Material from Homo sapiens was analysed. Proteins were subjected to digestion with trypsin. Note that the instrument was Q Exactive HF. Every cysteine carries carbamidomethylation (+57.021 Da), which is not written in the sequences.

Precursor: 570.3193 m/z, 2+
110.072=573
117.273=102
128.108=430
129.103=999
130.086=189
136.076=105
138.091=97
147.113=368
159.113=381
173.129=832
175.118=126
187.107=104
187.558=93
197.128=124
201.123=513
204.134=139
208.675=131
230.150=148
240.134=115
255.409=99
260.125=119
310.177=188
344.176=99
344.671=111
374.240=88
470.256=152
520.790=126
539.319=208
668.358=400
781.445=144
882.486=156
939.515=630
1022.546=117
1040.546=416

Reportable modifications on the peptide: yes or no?
The answer is no.

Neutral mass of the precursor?
1138.624 Da, calculated as (m/z − 1.00728) × 2.

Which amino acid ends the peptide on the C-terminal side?
It is lysine (K).

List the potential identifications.
- VTGTLETKYK 0.99

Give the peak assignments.
129.10 is y1-H2O+ | 173.13 is a2+ | 939.52 is y8+ | 201.12 is b2+ | 1040.55 is y9+ | 668.36 is y5+ | 147.11 is y1+ | 539.32 is y4+ | 130.09 is y1-NH3+ | 310.18 is y2+ | 882.49 is y7+ | 470.26 is y8++ | 230.15 is a3+ | 781.45 is y6+ | 520.79 is y9++ | 260.13 is internal TGT | 1022.55 is y9-H2O+ | 240.13 is b3-H2O+ | 136.08 is imm(Y)

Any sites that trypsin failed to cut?
Cleavage did not occur after K8; the total is 1.

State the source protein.
Non-selective voltage-gated ion channel VDAC2 (VDAC2, P45880), residues 65 to 74.

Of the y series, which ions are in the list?
y1, y2, y4, y5, y6, y7, y8 and y9.